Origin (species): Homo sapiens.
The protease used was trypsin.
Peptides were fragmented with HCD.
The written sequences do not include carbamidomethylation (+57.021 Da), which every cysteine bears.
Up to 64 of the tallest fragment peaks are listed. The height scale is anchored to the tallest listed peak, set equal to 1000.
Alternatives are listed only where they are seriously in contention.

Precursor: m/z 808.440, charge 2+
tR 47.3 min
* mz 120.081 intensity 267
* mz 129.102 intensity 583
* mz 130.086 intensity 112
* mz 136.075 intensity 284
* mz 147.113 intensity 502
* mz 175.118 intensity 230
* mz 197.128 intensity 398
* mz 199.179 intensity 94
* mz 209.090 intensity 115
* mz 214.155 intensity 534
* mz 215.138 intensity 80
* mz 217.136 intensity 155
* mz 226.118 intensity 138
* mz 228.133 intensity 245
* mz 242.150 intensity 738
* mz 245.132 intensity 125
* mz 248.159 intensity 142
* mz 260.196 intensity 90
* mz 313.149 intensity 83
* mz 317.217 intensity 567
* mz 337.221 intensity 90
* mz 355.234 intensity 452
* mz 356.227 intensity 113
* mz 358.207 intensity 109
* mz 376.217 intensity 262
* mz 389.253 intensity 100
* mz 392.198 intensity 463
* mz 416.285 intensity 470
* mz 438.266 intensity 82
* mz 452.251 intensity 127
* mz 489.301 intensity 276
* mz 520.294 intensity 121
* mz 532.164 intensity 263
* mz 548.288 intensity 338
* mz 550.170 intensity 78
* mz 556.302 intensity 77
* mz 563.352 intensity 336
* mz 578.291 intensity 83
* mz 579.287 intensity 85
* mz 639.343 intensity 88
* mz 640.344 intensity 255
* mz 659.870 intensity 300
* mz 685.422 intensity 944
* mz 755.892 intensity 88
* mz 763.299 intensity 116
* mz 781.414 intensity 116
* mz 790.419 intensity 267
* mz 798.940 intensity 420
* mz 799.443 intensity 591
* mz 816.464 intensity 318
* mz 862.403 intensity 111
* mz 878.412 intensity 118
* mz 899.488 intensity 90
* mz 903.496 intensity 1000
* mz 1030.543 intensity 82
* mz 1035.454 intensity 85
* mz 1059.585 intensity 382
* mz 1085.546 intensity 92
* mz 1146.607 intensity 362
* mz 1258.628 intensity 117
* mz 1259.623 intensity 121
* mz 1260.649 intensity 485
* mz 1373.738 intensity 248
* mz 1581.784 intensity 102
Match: QLLNSGVSMPVIQTK selected as M+1
Certainty: strong, 90%
Also possible: none close
Molecular formula: C70H123N19O22S
Theoretical neutral mass: 1613.8811 Da
Explained intensity: 59%
Protein: Nucleolus and neural progenitor protein (NEPRO, Q6NW34)
Protein's organism: Homo sapiens
Matched peaks:
* 129.102 = y1-18
* 130.086 = y1-17
* 147.113 = y1
* 197.128 = int(PV)
* 214.155 = a2
* 228.133 = int(LN)
* 242.150 = b2
* 248.159 = y2
* 337.221 = b3-18
* 355.234 = b3
* 358.207 = y3-18
* 376.217 = y3
* 438.266 = int(PVIQ)
* 452.251 = y8^2+
* 489.301 = y4
* 556.302 = b5
* 685.422 = y6
* 781.414 = b8-18
* 798.940 = precursor-18^2+
* 799.443 = precursor-18^2+ isotope
* 816.464 = y7
* 903.496 = y8
* 1059.585 = y10
* 1146.607 = y11
* 1260.649 = y12
* 1373.738 = y13